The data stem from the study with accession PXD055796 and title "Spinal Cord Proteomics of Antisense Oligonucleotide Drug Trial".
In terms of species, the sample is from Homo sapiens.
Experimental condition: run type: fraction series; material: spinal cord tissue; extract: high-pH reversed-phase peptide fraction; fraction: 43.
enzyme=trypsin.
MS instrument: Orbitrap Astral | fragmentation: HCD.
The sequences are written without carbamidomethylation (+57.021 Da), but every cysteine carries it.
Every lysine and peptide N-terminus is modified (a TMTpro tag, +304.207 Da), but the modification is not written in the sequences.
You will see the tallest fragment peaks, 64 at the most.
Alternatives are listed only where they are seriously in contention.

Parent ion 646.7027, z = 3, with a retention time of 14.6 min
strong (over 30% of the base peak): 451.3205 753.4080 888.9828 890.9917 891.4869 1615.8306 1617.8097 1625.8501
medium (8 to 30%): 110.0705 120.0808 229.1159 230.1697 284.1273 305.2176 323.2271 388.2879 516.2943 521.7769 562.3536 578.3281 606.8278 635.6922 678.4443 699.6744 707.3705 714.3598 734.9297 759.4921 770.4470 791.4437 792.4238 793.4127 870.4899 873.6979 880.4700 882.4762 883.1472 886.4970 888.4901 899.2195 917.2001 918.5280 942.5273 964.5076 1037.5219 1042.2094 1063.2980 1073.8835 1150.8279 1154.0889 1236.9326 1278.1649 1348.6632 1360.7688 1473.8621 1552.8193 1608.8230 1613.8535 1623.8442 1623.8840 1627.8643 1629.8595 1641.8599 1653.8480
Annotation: none made
Putative IDs: not identified